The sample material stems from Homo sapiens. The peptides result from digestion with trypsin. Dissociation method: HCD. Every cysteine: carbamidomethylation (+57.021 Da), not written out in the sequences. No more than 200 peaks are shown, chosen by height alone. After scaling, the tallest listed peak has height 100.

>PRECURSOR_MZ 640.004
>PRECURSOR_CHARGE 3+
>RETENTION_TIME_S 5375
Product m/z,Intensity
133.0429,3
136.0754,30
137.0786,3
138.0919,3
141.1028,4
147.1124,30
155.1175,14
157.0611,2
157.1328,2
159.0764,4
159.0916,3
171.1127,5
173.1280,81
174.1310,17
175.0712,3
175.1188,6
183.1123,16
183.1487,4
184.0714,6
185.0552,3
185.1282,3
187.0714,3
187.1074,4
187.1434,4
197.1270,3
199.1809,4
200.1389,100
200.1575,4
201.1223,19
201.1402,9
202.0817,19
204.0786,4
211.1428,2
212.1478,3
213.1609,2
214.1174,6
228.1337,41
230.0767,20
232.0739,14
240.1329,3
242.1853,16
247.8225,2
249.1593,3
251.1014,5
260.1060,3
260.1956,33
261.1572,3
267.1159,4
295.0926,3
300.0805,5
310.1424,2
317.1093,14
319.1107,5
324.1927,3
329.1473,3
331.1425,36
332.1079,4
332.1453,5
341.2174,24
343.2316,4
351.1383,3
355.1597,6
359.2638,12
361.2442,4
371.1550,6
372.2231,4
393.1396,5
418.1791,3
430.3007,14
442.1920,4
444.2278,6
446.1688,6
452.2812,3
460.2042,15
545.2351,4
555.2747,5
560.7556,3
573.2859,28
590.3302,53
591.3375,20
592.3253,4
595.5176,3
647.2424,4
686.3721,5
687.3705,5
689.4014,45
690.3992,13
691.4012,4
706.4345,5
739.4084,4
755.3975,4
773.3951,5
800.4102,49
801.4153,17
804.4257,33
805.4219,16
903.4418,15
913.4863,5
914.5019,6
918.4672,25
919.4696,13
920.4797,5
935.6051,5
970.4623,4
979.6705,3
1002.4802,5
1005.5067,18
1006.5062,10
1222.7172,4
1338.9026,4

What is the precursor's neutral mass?
1916.990 Da = 3 × (m/z − 1.00728).

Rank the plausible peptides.
NLLKTDDLSNDVCAVLK
Est. probability: 0.99

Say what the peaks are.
[(200.1389, "a2"), (173.1280, "int(LS-28)"), (590.3302, "y5"), (800.4102, "b7"), (689.4014, "y6"), (228.1337, "b2"), (331.1425, "int(VCA)"), (260.1956, "y2"), (804.4257, "y7"), (147.1124, "y1"), (918.4672, "y8"), (341.2174, "b3"), (591.3375, "y5+i"), (230.0767, "int(ND)"), (202.0817, "int(SN)"), (201.1223, "int(LS)"), (1005.5067, "y9"), (801.4153, "b7+i"), (174.1310, "int(LS-28)+i"), (242.1853, "y2-18"), (183.1123, "int(LS-18)"), (805.4219, "y7+i"), (460.2042, "int(KTDD)"), (430.3007, "y4"), (232.0739, "int(CA)"), (317.1093, "int(SND)"), (919.4696, "y8+i"), (690.3992, "y6+i"), (359.2638, "y3"), (1006.5062, "y9+i"), (201.1402, "a2+i"), (184.0714, "int(SN-18)"), (446.1688, "int(DVCA)"), (444.2278, "int(CAVL)"), (171.1127, "int(AV)"), (332.1453, "int(VCA)+i"), (920.4797, "y8+2i"), (343.2316, "int(LKT)"), (691.4012, "y6+2i"), (332.1079, "int(TDD)"), (204.0786, "int(CA-28)"), (133.0429, "C(cam) immonium"), (452.2812, "b4-17"), (260.1060, "int(VC)"), (324.1927, "b3-17"), (213.1609, "int(VL)")]